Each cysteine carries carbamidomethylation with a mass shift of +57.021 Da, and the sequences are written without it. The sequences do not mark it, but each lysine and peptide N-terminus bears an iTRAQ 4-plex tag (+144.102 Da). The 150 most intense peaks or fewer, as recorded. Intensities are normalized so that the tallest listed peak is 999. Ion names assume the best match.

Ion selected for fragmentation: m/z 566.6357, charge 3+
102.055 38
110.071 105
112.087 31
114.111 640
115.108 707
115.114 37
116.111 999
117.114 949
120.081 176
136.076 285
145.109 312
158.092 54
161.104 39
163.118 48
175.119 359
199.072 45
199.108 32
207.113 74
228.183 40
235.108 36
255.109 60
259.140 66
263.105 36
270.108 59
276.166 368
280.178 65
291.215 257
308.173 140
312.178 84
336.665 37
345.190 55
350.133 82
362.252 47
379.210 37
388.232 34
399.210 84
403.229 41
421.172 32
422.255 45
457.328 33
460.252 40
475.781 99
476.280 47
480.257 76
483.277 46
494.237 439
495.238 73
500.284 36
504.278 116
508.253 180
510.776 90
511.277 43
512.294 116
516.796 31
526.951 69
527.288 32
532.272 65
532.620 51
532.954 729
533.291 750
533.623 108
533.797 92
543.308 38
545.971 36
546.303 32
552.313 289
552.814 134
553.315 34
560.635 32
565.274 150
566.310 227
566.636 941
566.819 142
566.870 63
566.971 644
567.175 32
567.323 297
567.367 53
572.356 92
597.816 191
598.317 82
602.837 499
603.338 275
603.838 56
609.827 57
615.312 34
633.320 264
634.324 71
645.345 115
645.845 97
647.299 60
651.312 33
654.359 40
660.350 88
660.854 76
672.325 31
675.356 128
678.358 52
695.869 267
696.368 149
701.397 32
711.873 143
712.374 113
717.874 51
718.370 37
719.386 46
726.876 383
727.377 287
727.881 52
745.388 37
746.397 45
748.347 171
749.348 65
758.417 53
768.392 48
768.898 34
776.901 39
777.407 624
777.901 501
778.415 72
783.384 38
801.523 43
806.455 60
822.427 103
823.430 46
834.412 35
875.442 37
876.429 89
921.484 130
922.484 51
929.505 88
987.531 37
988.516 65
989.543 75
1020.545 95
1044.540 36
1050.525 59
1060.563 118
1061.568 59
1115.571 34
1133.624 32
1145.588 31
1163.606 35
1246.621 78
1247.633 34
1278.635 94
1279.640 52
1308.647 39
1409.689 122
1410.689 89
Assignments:
* 276.166 = y2
* 504.278 = y4
* 633.320 = y5
* 748.347 = y6
* 1020.545 = y7
* 510.776 = y7^2
* 1133.624 = y8
* 602.837 = y9^2
* 660.350 = y10^2
* 695.869 = y11^2
* 308.173 = b1
* 379.210 = b2
* 494.237 = b3
* 678.358 = b5
* 475.781 = b6^2
* 597.816 = b8^2
* 654.359 = b9^2
* 711.873 = b10^2
* 102.055 = y1-H2O
* 259.140 = y2-NH3
* 615.312 = y5-H2O
* 280.178 = a1
* 560.635 = p-H2O^3
* 566.636 = p^3
* 457.328 = internal ALK
* 572.356 = internal DALK
* 112.087 = immonium R-NH3
* 136.076 = immonium Y
* 145.109 = whole tag
* 114.111 = reporter
* 115.108 = reporter
* 115.114 = reporter
* 116.111 = reporter
* 117.114 = reporter
* 476.280 = b6^2 13C
* 495.238 = b3 13C
* 511.277 = y7^2 13C
* 566.971 = p^3 13C
* 598.317 = b8^2 13C
* 603.338 = y9^2 13C
* 603.838 = y9^2 13C2
* 634.324 = y5 13C
* 660.854 = y10^2 13C
* 696.368 = y11^2 13C
* 712.374 = b10^2 13C
* 749.348 = y6 13C
Candidates:
* YADALKDEIDRT 99%
PTMs: only the fixed ones; Molecular formula: C68[13C]6H120N18[15N]2O25; Monoisotopic mass: 1696.8875 Da; Share of listed intensity explained: 49%; Backbone bonds with an ion: 10 of 11; Protein: 1700080O16Rik protein (Magea14, Q9D9G4); Residues: 273-284; Order not shown by the fragments: R11-T12

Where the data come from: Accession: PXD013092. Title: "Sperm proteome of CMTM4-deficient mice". The sample is from Mus musculus. Sample conditions: material: sperm; itraq mix: Cmtm4 knockout and wild type. The digesting enzyme was trypsin. The experiment used Q Exactive as its mass spectrometer.